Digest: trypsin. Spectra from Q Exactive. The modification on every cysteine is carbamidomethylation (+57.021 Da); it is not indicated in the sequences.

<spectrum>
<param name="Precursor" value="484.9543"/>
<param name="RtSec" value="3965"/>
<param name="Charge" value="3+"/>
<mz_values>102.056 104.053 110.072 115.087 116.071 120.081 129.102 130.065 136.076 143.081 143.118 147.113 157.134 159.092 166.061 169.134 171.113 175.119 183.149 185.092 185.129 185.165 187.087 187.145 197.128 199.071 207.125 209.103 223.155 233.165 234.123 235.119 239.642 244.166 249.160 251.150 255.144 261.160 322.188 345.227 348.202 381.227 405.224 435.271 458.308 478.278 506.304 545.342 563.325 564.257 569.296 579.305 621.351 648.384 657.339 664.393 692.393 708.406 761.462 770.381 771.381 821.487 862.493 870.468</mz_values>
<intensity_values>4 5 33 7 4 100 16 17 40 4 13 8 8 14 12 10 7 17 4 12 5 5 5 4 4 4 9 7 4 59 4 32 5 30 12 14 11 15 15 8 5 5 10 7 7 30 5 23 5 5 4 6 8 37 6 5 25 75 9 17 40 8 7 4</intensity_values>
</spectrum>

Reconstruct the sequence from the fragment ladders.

A neutral mass of 1451.841 Da follows from the precursor at m/z 484.9543 with charge 3+.

y series, C-terminal end first, starting from the mass of water plus a proton (19.018):
y1 147.113: +128.095 = K
y2 244.166: +97.053 = P
y3 381.227: +137.061 = H
y4 478.278: +97.051 = P
y6 648.384: +170.106 = maybe A + V, or G + L/I; order not shown
y7 761.462: +113.078 = L/I
Going from the last y ion to the whole peptide (MH+): 691.39 = an unresolved gap

With a proton (1.007) as the starting point, the b ladder from the N-terminus reads:
b2 251.150: +250.143 = maybe H + L/I; order not shown
b3 322.188: +71.038 = A
b4 435.271: +113.083 = L/I
b5 621.351: +186.080 = W
b6 692.393: +71.042 = A
b8 862.493: +170.100 = maybe A + V, or G + L/I; order not shown

From b 862.493, y 648.384 and the neutral mass: 57.02 = G
From b 862.493, y 478.278 and the neutral mass: 113.08 = L/I

What the steps support is {250.143}ALWALGLPHPK; they leave the rest open. Leu and Ile weigh the same, so both are written L.

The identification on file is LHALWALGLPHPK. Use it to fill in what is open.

The gap of 250.143 is LH, calculated 250.143.
Whole peptide: calculated 1451.840 Da, measured 1451.841.

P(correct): 0.99
Marked peaks:
- y6, 648.384
- imm(H), 110.072
- y2, 244.166
- y4, 478.278
- b6, 692.393
- y1-H2O, 129.102
- b3, 322.188
- imm(W), 159.092
- b2, 251.150
- int. GLPH, 405.224
- y7, 761.462
- y1, 147.113
- b5, 621.351
- b8, 862.493
- b4, 435.271
- a6, 664.393
- int. LPH, 348.202
- y3, 381.227
- y4++, 239.642
- a2, 223.155
Another precursor seems to contribute: FLYSLGIR (2+, m/z 484.78): y1 175.119, b2 261.160, y3 345.227, y4 458.308, y5 545.342, y6 708.406, y7 821.487